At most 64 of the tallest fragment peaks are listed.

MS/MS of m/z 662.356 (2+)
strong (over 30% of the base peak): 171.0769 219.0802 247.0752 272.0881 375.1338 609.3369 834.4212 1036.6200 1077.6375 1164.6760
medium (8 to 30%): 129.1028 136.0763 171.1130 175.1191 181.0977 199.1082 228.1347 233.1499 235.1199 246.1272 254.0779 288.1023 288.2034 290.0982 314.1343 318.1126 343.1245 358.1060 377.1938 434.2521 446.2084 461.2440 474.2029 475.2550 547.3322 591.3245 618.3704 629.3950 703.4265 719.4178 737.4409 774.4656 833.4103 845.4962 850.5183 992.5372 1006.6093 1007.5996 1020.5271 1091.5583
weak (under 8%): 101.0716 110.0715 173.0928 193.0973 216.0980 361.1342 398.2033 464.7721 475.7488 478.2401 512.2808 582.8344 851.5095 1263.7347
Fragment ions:
233.15 → y2 +TL
512.28 → y5 +HAA
609.34 → y6 +P
737.44 → y7 +K
850.52 → y8 +L
1006.61 → y10 +GV
1077.64 → y11 +A
247.08 → b2 +DM
318.11 → b3 +A
375.13 → b4 +G
474.20 → b5 +V
475.26 → b9(2+)
1020.53 → b10 +A
1091.56 → b11 +A
591.32 → y6-H2O
719.42 → y7-H2O
398.20 → b8-NH3(2+)
219.08 → a2
446.21 → a5
992.54 → a10
173.09 → AT internal
228.13 → AGV internal
235.12 → PH internal
377.19 → PHAA internal
434.25 → KPHA internal
478.24 → PHAAT internal
110.07 → immonium H
Leading candidate: DMAGVLKPHAATL
Certainty: secure
Chemical formula: C58H98N16O17S; Intensity explained: 50%; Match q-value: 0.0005; Source protein: Pyruvate carboxylase (SMACR_05967, A0A8S8ZUM7); Protein's organism: Sordaria macrospora; Termini: one end was not made by the enzyme; Order not shown by the fragments: D1-M2, T12-L13

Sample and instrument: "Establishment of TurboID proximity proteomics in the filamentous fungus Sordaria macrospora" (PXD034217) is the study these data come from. Species: Sordaria macrospora. The sample: material: mycelium; medium: Sordaria Westergaard's medium with 50 nM biotin and 40 mg/L arginine; time: 4 days growth; treatment: biotin boost 10 µM, 30 min; extract: biotin affinity purification (Strep-Tactin). The protein sample was treated with trypsin for digestion. Mass spectrometer used: Q Exactive HF. The software merged each recognised isotope cluster into one peak at charge 1.